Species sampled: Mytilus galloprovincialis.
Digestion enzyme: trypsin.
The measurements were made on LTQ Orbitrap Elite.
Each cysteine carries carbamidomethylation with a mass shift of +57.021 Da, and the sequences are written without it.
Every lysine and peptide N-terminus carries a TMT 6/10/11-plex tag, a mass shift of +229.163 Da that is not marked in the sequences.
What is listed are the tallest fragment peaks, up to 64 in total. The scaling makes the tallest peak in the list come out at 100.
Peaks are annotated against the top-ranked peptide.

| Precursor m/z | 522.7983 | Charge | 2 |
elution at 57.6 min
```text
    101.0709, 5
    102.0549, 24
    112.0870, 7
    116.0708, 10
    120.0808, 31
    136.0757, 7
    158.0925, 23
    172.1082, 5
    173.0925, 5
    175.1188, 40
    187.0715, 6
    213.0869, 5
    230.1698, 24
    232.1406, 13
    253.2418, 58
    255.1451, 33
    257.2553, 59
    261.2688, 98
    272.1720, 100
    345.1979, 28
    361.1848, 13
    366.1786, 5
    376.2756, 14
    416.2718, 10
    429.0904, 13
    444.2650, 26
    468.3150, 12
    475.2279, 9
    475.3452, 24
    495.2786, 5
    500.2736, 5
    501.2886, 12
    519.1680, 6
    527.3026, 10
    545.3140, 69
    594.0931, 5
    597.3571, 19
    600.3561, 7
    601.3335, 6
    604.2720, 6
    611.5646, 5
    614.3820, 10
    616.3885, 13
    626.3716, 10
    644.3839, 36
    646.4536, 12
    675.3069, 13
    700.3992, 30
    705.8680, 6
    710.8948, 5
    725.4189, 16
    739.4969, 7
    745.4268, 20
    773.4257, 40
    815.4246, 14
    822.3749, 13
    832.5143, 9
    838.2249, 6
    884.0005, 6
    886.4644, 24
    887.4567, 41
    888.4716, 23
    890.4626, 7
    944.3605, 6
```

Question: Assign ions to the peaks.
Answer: 175.1188: y1 +R | 272.1720: y2 +P | 601.3335: y5 +TVE | 700.3992: y6 +V | 345.1979: b1 +D | 444.2650: b2 +V | 545.3140: b3 +T | 644.3839: b4 +V | 773.4257: b5 +E | 158.0925: y1-NH3 | 255.1451: y2-NH3 | 527.3026: b3-H2O | 626.3716: b4-H2O | 416.2718: a2 | 616.3885: a4 | 745.4268: a5 | 102.0549: imm E | 112.0870: imm R-NH3 | 230.1698: whole tag

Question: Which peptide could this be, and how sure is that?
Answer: DVTVEPR
Conf.: 99%